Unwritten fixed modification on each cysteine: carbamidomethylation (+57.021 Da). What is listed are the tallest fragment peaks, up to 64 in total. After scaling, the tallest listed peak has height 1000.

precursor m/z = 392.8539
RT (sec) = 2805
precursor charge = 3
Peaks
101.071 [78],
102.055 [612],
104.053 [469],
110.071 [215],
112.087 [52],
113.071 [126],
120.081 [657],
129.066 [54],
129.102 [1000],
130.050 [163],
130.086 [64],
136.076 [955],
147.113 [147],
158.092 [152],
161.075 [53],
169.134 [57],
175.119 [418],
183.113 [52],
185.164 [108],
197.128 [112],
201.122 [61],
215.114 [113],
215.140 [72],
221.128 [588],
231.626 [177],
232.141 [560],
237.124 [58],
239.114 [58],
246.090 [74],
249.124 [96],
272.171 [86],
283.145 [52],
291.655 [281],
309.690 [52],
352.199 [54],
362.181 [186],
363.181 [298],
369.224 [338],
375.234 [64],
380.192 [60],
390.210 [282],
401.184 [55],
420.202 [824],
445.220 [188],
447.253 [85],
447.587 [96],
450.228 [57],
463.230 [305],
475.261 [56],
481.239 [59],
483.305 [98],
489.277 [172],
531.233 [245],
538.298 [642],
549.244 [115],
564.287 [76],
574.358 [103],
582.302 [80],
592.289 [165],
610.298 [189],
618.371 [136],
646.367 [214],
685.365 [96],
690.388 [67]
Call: ELHTFEGMGR
Probability: 0.99
Mods: none; Theoretical neutral mass: 1175.5393 Da; Intensity explained: 49%; Backbone bonds with an ion: 7 of 9; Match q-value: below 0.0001; Measured neutral mass: 1175.540 Da
Peaks accounted for:
* 175.119 = y1
* 232.141 = y2
* 363.181 = y3
* 420.202 = y4
* 549.244 = y5
* 380.192 = b3
* 481.239 = b4
* 158.092 = y1-NH3
* 215.114 = y2-NH3
* 531.233 = y5-H2O
* 362.181 = b3-H2O
* 463.230 = b4-H2O
* 610.298 = b5-H2O
* 102.055 = a1
* 215.140 = a2
* 352.199 = a3
* 221.128 = internal-TF-CO
* 239.114 = internal-HT
* 246.090 = internal-GMG
* 249.124 = internal-TF
* 104.053 = imm. M
* 110.071 = imm. H
* 112.087 = imm. R-NH3
* 120.081 = imm. F

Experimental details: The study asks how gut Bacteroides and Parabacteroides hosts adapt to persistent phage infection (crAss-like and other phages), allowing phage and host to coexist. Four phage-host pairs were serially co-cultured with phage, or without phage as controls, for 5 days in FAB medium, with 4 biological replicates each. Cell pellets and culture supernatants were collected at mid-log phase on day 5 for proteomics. Digest: trypsin. Fragmentation was carried out by HCD, with Orbitrap Exploris 480 as the instrument.